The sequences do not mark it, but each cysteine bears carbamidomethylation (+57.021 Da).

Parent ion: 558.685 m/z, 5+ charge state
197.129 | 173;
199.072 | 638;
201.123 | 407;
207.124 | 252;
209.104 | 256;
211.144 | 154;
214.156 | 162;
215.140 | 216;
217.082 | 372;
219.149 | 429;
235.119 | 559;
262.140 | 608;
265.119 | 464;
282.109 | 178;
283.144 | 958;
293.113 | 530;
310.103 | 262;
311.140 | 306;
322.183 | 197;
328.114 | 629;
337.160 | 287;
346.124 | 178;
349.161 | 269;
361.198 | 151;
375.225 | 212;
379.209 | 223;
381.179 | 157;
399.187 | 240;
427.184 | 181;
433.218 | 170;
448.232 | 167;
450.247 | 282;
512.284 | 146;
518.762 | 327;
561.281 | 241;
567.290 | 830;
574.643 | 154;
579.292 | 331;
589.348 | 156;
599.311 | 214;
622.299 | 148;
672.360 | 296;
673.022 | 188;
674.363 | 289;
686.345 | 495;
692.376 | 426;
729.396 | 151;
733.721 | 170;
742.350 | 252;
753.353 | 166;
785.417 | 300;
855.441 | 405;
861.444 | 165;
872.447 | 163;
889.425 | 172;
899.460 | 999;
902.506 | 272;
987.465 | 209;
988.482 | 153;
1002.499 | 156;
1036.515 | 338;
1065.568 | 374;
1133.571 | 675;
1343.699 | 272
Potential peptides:
1) ESEVFYELAHQLPLPHNVSSHLDK (confident)
Modified residues: none | Share of listed intensity explained: 64% | Cleavages seen: 13 of 23 | From protein: Hypoxia-inducible factor 1-alpha (HIF1A, Q16665) | Neutral mass: 2788.389 Da | Order not fixed by the main ion series: E1-S2, V4-A9, H10-L12, P13-L14, D23-K24
Fragment matches:
197.129 | 173 <?>;
199.072 | 638 <b2-H2O>;
201.123 | 407 <?>;
207.124 | 252 <internal PH-CO>;
209.104 | 256 <internal AH>;
211.144 | 154 <internal LP>;
214.156 | 162 <?>;
215.140 | 216 <?>;
217.082 | 372 <b2>;
219.149 | 429 <?>;
235.119 | 559 <internal PH>;
262.140 | 608 <y2>;
265.119 | 464 <internal YE-CO>;
282.109 | 178 <?>;
283.144 | 958 <internal FY-CO>;
293.113 | 530 <internal YE>;
310.103 | 262 <?>;
311.140 | 306 <internal FY>;
322.183 | 197 <?>;
328.114 | 629 <b3-H2O>;
337.160 | 287 <internal AHQ>;
346.124 | 178 <b3>;
349.161 | 269 <internal PHN>;
361.198 | 151 <?>;
375.225 | 212 <y3>;
379.209 | 223 <internal HQL>;
381.179 | 157 <?>;
399.187 | 240 <?>;
427.184 | 181 <b4-H2O>;
433.218 | 170 <?>;
448.232 | 167 <internal PHNV>;
450.247 | 282 <internal LAHQ>;
512.284 | 146 <y4>;
518.762 | 327 <y9²⁺>;
561.281 | 241 <?>;
567.290 | 830 <y10²⁺>;
574.643 | 154 <y15³⁺>;
579.292 | 331 <?>;
589.348 | 156 <?>;
599.311 | 214 <y5>;
622.299 | 148 <internal PHNVSS>;
672.360 | 296 <y12²⁺>;
673.022 | 188 <?>;
674.363 | 289 <?>;
686.345 | 495 <y6>;
692.376 | 426 <?>;
729.396 | 151 <?>;
733.721 | 170 <?>;
742.350 | 252 <?>;
753.353 | 166 <?>;
785.417 | 300 <y7>;
855.441 | 405 <?>;
861.444 | 165 <?>;
872.447 | 163 <?>;
889.425 | 172 <?>;
899.460 | 999 <y8>;
902.506 | 272 <?>;
987.465 | 209 <?>;
988.482 | 153 <?>;
1002.499 | 156 <?>;
1036.515 | 338 <y9>;
1065.568 | 374 <?>;
1133.571 | 675 <y10>;
1343.699 | 272 <y12>

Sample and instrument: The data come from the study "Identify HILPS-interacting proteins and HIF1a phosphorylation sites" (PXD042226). organism=Homo sapiens. Sample conditions: material: in vitro kinase reaction (recombinant GST-HIF1a); treatment: kinase: PLK1 T210D (active). Protease: trypsin. Instrument = Q Exactive; fragmentation = HCD.